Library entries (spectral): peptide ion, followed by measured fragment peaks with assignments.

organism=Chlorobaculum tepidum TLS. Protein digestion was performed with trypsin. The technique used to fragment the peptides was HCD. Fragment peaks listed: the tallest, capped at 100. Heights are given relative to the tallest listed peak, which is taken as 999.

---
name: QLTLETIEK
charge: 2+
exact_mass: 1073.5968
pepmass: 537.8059
moz: [183.113,185.093,187.135,187.144,187.153,189.124,196.145,197.129,199.181,200.139,201.123,211.108,213.087,214.155,215.139,224.140,225.124,228.134,231.098,240.135,242.150,243.134,246.181,258.145,276.156,280.166,281.164,298.177,299.062,299.172,301.060,308.161,325.187,326.172,329.181,343.198,344.182,360.031,370.205,389.241,392.267,393.251,409.209,411.261,416.037,417.035,420.809,421.245,422.736,424.192,427.219,438.271,439.256,445.229,455.216,457.267,464.774,472.277,473.225,490.288,519.796,520.291,522.294,528.754,528.801,540.304,557.292,558.312,567.314,568.299,583.310,601.320,619.330,624.335,633.328,640.331,650.352,651.340,658.341,668.362,669.355,687.359,714.406,732.414,753.452,757.410,763.435,774.438,781.445,784.414,789.439,815.451,833.462,833.554,846.435,848.464,859.500,885.468,910.487,946.544]
RelativeIntensity: [35,22,24,397,28,73,365,526,23,35,43,27,66,497,237,217,134,35,58,110,124,120,23,357,318,39,24,47,100,28,51,76,68,334,24,41,179,23,23,180,21,278,24,78,30,34,21,58,25,21,113,43,63,98,21,23,34,39,34,461,162,46,32,31,903,99,28,30,136,22,26,231,747,50,22,85,175,53,131,199,32,25,34,544,23,97,105,34,73,22,23,64,999,29,23,25,25,131,114,110]
annotation: [null,null,null,"int. LT-CO",null,null,null,"int. LT-H2O",null,null,null,null,"int. ET-H2O","a2","int. LT","b2-H2O","b2-NH3",null,"int. ET",null,"b2","int. LE",null,"y2-H2O","y2",null,null,null,null,null,null,null,"b3-H2O","b3-NH3",null,"b3","int. TLE",null,null,"y3",null,null,null,null,null,null,null,null,null,null,null,"b4-H2O","b4-NH3","int. TLET",null,"int. LTLE","y8-H2O^2","y4-H2O","int. ETIE","y4",null,null,null,null,"parent-H2O^2",null,null,null,"b5-H2O","b5-NH3",null,"y5-H2O","y5",null,null,null,null,null,null,"b6-H2O",null,null,"y6-H2O","y6",null,null,null,null,"b7-H2O",null,null,"y7-H2O","y7",null,null,null,null,null,"b8-H2O","y8"]
Confidence: confident

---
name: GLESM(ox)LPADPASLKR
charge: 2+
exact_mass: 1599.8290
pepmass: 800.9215
moz: [187.071,199.072,211.181,228.134,233.132,235.075,239.175,240.134,243.133,244.093,252.100,256.130,261.127,282.108,284.124,285.155,299.172,300.156,301.114,303.214,304.161,312.157,318.148,328.096,342.148,346.107,348.158,351.203,359.175,364.119,368.219,369.177,369.215,370.141,387.170,397.210,403.128,405.181,414.198,416.297,427.820,442.231,452.214,455.251,459.189,470.225,477.773,487.182,497.309,498.198,503.330,506.227,516.212,518.265,534.223,534.314,555.314,565.297,583.309,584.276,587.327,601.299,602.287,611.391,619.312,629.296,647.308,651.348,653.410,654.393,671.420,683.873,702.353,703.357,768.922,774.388,780.429,786.448,857.482,861.426,871.423,894.511,936.530,937.511,942.452,954.537,957.474,958.476,1055.510,1067.620,1071.519,1072.520,1073.522,1150.656,1186.605,1214.650,1237.690,1242.621,1243.629,1301.691]
RelativeIntensity: [31,18,21,16,38,91,12,11,12,66,11,15,19,15,32,11,12,31,11,19,10,15,26,36,13,66,26,13,11,32,17,27,14,12,33,16,21,14,18,13,11,20,28,17,15,23,48,12,13,12,16,17,53,14,49,15,24,35,75,15,65,13,10,10,31,22,30,19,21,40,966,21,11,15,48,17,14,57,39,24,11,11,19,38,10,999,73,189,14,172,24,46,76,31,24,13,25,22,61,27]
annotation: [null,null,null,null,"int. M(ox)L-CO","int. SM(ox)",null,null,"int. LE",null,null,"int. PAS","int. M(ox)L",null,"int. PAD",null,null,"b3",null,"y2",null,null,null,null,null,"int. ESM(ox)-H2O","int. SM(ox)L",null,null,"int. ESM(ox)",null,"b4-H2O","int. PASL",null,null,"int. LPAD",null,null,null,"y3",null,null,"int. PADPA",null,null,"b5-CH4SO","y9^2",null,"int. PASLK",null,"y4","a5","b5-H2O",null,"b5","y10^2",null,null,"b6-CH4SO",null,null,null,null,null,"a6","b6-H2O","b6","y12^2","y6-H2O","y6-NH3","y6",null,null,null,"parent-CH4SO^2",null,null,"y7","y8",null,null,null,"y9-H2O","y9-NH3",null,"y9",null,null,null,"y10",null,null,null,"y11-CH4SO",null,"y11","y12-CH4SO",null,null,"y12"]
Confidence: confident